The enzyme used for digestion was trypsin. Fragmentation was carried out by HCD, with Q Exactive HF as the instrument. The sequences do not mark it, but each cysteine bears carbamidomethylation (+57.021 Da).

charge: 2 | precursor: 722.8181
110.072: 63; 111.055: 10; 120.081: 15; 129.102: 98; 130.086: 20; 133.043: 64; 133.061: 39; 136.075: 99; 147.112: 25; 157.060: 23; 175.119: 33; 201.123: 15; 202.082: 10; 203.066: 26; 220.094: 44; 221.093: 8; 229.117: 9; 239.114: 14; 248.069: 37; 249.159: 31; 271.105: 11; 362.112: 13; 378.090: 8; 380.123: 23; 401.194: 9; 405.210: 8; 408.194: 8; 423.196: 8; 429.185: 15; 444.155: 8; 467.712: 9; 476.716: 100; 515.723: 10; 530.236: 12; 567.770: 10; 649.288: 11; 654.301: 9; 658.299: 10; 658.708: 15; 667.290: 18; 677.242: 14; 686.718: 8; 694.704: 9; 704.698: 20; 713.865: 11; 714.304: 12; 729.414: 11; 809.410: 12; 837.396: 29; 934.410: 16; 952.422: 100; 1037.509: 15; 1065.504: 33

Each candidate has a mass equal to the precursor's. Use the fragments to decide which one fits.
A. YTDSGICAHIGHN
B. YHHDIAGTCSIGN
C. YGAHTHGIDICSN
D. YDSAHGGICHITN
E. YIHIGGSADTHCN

C, which is YGAHTHGIDICSN. b and y ions that find a matching peak: 2 for A, 1 for B, 11 for C, 1 for D and 1 for E.

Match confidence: 99%
Annotated peaks:
  476.716 b9²⁺
  952.422 b9
  136.075 Y immonium
  133.043 C(cam) immonium
  110.072 H immonium
  220.094 y2
  133.061 y1
  248.069 int. CS
  1065.504 b10
  837.396 b8
  203.066 y2-NH3
  380.123 y3
  667.290 b6
  934.410 b9-H2O
  201.123 int. ID-CO
  1037.509 a10
  429.185 b4
  239.114 int. HT
  362.112 y3-H2O
  714.304 p-NH3²⁺
  530.236 b5
  649.288 b6-H2O
  202.082 y2-H2O
  467.712 b9-H2O²⁺
  401.194 a4
  229.117 int. ID
  221.093 b2
  423.196 int. HGID